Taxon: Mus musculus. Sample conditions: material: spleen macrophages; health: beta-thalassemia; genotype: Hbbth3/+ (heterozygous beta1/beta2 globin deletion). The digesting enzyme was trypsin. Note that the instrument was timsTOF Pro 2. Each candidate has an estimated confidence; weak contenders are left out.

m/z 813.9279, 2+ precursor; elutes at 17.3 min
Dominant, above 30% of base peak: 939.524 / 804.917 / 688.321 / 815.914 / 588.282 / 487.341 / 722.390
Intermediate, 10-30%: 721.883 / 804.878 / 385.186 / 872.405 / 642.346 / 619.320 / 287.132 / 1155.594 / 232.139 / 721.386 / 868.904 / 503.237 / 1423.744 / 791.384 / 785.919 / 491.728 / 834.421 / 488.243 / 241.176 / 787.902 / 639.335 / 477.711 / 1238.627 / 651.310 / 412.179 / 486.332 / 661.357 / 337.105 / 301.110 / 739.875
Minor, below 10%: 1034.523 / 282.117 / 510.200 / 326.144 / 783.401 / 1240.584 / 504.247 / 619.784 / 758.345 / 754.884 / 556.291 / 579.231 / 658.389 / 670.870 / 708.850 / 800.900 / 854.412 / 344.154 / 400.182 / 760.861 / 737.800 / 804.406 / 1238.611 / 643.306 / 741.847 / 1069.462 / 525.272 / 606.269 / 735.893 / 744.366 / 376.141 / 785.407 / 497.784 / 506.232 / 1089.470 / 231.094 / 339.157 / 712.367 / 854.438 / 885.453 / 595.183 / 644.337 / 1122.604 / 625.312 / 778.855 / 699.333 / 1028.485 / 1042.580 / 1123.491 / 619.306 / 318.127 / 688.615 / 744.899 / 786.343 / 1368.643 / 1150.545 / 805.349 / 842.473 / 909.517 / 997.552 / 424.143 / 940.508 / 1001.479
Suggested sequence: GQTGKDTPSPGDVVLR (prob. 99%)
Elemental formula: C68H115N21O25 | Calculated monoisotopic mass: 1625.8373 Da | Intensity explained: 37% | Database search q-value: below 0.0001 | Measured neutral mass: 1625.841 Da | Stretches of unproven order: D6-T7, G11-D12, V14-R16
Assigned peaks: 287.132 is b3; 326.144 is b4-18; 344.154 is b4; 486.332 is y4; 642.346 is y12(2+); 658.389 is y6; 670.870 is y13(2+); 688.321 is b7; 712.367 is y14-18(2+); 721.386 is y14(2+); 721.883 is y14(2+) M+1; 722.390 is y14(2+) M+2; 785.407 is y15(2+); 804.917 is prec-18(2+); 842.473 is y8; 854.412 is b9-18; 872.405 is b9; 939.524 is y9; 1123.491 is b12-18; 1155.594 is y11; 1240.584 is b13; 1423.744 is y14-18